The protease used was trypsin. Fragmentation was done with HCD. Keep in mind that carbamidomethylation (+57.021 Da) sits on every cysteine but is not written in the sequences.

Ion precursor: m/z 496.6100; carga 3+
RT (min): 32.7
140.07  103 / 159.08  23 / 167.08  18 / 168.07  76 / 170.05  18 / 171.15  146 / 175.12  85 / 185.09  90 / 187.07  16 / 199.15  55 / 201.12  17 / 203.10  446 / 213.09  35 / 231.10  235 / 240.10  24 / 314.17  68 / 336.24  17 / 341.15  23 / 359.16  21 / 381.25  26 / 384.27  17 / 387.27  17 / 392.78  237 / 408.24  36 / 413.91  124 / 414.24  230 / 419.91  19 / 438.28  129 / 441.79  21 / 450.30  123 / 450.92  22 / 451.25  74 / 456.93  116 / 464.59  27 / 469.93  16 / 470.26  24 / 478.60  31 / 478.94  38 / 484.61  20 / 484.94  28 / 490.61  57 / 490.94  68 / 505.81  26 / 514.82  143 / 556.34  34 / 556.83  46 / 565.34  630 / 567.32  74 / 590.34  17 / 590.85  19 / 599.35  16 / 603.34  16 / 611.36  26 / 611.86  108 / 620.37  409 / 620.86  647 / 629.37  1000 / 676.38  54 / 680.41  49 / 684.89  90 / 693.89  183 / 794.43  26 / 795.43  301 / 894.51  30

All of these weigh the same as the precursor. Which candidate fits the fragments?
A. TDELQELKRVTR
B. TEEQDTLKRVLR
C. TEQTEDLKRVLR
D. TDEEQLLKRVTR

C
Matches (b and y ions) = 2 for A, 7 for B, 11 for C and 2 for D.

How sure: fairly confident, 90%
Explained peaks: 629.37: y_10++; 620.86: y_10-NH3++; 565.34: y_9++; 203.10: a_2; 620.37: y_10-H2O++; 392.78: y_6++; 231.10: b_2; 693.89: y_11++; 514.82: y_8++; 450.30: y_7++; 684.89: y_11-H2O++; 175.12: y_1; 490.94: parent-NH3+++; 490.61: parent-H2O+++; 556.83: y_9-NH3++; 213.09: b_2-H2O; 556.34: y_9-H2O++; 505.81: y_8-H2O++; 341.15: b_3-H2O; 359.16: b_3; 441.79: y_7-NH3++; 419.91: y_10+++; 336.24: y_5++; 384.27: y_6-NH3++; 387.27: y_3